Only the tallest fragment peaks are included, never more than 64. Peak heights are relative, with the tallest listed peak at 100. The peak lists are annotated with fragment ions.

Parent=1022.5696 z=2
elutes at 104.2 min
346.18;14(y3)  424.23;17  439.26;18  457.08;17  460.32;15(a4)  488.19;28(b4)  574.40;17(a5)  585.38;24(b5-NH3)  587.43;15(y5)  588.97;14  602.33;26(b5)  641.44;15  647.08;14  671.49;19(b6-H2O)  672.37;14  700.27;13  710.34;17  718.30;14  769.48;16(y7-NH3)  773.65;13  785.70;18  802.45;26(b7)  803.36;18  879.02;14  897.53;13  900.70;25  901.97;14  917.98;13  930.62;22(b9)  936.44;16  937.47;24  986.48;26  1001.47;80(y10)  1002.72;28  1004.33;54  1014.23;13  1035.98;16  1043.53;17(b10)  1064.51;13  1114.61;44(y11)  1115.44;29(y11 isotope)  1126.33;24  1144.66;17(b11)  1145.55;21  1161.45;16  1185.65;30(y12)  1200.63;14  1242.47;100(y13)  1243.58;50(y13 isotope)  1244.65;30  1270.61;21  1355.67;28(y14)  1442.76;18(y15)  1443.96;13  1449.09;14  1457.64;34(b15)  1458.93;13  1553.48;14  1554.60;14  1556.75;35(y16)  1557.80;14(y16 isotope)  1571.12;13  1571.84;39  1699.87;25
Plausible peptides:
1) [Delta:H(2)C(2)]-KGYINSLGALTGGQALQQAK - 70%

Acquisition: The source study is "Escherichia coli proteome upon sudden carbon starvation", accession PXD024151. Material from Escherichia coli was analysed. Sample conditions: material: cells. Proteins were subjected to digestion with trypsin. Instrument used: LTQ Orbitrap Elite. Fragmentation used: CID. Fragments were measured at unit resolution, so match them within 0.5 m/z.